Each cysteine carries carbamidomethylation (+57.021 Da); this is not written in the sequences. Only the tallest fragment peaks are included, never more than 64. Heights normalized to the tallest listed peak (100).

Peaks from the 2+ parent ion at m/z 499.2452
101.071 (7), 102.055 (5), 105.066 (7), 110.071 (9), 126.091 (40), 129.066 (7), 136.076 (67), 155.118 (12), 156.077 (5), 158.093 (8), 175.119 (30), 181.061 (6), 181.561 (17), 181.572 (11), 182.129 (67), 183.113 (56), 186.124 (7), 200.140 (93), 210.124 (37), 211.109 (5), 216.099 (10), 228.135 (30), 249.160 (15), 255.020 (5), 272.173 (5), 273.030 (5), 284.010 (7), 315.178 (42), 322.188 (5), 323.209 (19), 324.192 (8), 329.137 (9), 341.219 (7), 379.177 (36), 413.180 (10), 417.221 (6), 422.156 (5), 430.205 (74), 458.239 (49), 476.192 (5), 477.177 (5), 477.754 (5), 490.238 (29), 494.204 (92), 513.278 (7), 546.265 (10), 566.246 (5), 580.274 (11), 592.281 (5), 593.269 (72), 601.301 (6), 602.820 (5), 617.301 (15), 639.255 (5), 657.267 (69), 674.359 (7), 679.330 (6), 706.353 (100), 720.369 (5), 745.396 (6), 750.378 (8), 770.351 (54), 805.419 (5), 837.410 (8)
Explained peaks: {"y1 +R": 175.119, "y3 +GM(+15.99)": 379.177, "y4 +N(+0.98)": 494.204, "y5 +Y": 657.267, "y5++": 329.137, "y6 +L": 770.351, "b2 +QV": 228.135, "b3 +L": 341.219, "y1-NH3": 158.093, "y3-CH4SO": 315.178, "y4-CH4SO": 430.205, "y4-H2O": 476.192, "y4-NH3": 477.177, "y5-CH4SO": 593.269, "y6-CH4SO": 706.353, "y7-CH4SO": 805.419, "b2-H2O": 210.124, "b2-NH3": 211.109, "b3-H2O": 323.209, "b3-NH3": 324.192, "b5-H2O": 601.301, "a1": 101.071, "a2": 200.140, "precursor-H2O++": 490.238, "Imm-Y": 136.076}
Best hit: QVLYN(+0.98)GM(+15.99)R
How sure: 99%
Not ruled out: none found
Mods: deamidation on N5 and oxidation on M7
Formula: C42H68N12O14S
Error: +6.0 ppm
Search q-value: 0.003
Species: Saccharomyces cerevisiae
Observed mass: 996.476 Da

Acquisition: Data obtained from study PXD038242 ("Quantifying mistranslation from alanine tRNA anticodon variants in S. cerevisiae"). Source species: Saccharomyces cerevisiae. Sample details: material: cells; medium: medium lacking leucine and uracil. Protease: trypsin. The instrument in this experiment was Orbitrap Eclipse; ions were fragmented by HCD.